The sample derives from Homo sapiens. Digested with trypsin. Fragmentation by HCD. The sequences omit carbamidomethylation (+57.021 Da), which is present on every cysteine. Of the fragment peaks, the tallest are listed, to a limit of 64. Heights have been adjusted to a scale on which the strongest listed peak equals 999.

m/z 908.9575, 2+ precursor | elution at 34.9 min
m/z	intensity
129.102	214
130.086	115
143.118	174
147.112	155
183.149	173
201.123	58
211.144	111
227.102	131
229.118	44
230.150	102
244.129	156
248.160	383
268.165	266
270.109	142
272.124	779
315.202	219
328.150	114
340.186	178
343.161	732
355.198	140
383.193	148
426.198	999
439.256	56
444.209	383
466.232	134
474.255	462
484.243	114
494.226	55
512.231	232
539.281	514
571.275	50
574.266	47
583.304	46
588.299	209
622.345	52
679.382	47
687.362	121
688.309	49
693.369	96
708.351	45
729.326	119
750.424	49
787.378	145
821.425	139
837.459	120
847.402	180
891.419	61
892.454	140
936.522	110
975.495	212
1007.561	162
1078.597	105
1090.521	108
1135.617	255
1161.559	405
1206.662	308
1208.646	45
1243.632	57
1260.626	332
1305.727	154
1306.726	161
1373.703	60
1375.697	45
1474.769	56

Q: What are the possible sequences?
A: (carb)-DIATIVADKCVNPETK
Reliability: 0.99

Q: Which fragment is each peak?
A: 129.102: y1-H2O, 130.086: y1-NH3, 147.112: y1, 227.102: internal PE, 230.150: y2-H2O, 244.129: a2, 248.160: y2, 272.124: b2, 328.150: internal PET, 343.161: b3, 426.198: b4-H2O, 444.209: b4, 474.255: y4, 539.281: b5-H2O, 571.275: y5-NH3, 588.299: y5, 687.362: y6, 821.425: y15-NH3^2, 847.402: y7, 975.495: y8, 1090.521: y9, 1161.559: y10, 1260.626: y11, 1373.703: y12, 1474.769: y13